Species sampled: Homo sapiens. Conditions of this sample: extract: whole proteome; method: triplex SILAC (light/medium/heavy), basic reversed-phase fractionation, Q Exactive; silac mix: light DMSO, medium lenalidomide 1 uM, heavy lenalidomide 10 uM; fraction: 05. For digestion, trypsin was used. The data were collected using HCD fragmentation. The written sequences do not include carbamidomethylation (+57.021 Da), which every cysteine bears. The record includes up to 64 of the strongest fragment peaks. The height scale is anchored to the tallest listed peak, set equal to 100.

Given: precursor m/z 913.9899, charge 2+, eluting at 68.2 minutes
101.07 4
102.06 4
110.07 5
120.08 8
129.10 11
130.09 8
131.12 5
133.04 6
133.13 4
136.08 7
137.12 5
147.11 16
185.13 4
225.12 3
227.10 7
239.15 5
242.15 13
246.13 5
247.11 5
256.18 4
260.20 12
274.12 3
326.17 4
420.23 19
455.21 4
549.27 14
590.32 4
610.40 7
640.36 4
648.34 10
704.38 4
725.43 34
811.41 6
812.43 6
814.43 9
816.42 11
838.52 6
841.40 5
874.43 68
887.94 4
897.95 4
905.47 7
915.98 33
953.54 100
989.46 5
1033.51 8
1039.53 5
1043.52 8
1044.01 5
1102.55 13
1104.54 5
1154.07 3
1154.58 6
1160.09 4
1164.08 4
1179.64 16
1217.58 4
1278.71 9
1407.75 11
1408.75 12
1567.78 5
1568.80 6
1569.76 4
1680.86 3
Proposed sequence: VRQLLDLDPEVECLK (99%)
Elemental formula: C79H135N21O26S
Precursor mass error: +2.4 ppm
Cleavages seen: 10 of 14
Source protein: Golgi phosphoprotein 3 (GOLPH3, Q9H4A6)
Residues: 268-282
Measured neutral mass: 1825.965 Da
Residues the ladder does not order: V1-R2, Q3-L5, P9-E10
Annotated peaks: {"y1": 147.11, "y2": 260.20, "y3": 420.23, "y4": 549.27, "y5": 648.34, "y7": 874.43, "y8": 989.46, "y9": 1102.55, "y10": 1217.58, "b2": 256.18, "b5": 610.40, "b6": 725.43, "b7": 838.52, "b8": 953.54, "b10": 1179.64, "b10^2": 590.32, "b11": 1278.71, "b12": 1407.75, "b12^2": 704.38, "b13": 1567.78, "b14": 1680.86, "y1-H2O": 129.10, "y1-NH3": 130.09, "b2-NH3": 239.15, "precursor-NH3^2": 905.47, "internal PE": 227.10, "internal QL": 242.15, "internal CL-CO": 246.13, "internal CL": 274.12, "internal LDP": 326.17, "internal LDPE": 455.21, "Q immonium": 101.07, "E immonium": 102.06, "C(cam) immonium": 133.04, "b12 M+1": 1408.75}